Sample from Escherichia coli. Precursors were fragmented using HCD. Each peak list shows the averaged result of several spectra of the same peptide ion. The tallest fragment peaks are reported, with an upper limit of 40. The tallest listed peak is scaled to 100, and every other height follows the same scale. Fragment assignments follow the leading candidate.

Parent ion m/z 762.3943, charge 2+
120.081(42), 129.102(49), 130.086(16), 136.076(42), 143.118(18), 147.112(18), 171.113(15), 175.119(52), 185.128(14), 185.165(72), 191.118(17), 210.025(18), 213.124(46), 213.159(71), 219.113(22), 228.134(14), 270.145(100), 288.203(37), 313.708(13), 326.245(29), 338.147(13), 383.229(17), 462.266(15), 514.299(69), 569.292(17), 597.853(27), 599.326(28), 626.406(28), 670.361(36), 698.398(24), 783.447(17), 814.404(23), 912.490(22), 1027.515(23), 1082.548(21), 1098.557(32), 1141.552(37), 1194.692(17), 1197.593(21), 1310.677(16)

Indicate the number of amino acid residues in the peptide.
The peptide is 14 residues long.

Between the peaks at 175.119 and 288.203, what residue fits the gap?
The gap is 113.084, which matches leucine or isoleucine (L/I), residue mass 113.084.

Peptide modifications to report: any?
Yes. What should be reported: formylation on the N-terminus.

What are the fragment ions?
175.119 y1 +R | 288.203 y2 +I | 462.266 y4 +SS | 599.326 y5 +H | 670.361 y6 +A | 783.447 y7 +L | 912.490 y8 +E | 1027.515 y9 +D | 1141.552 y10 +N | 213.124 b2 +[Formyl]-AL | 270.145 b3 +G | 383.229 b4 +L | 185.128 a2

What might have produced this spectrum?
[Formyl]-ALGLNDELAHSSIR
Confidence: 99%
Next best: none

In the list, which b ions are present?
b2, b3 and b4.

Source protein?
Cysteine desulfurase IscS (iscS, P0A6B7), residues 341 to 354.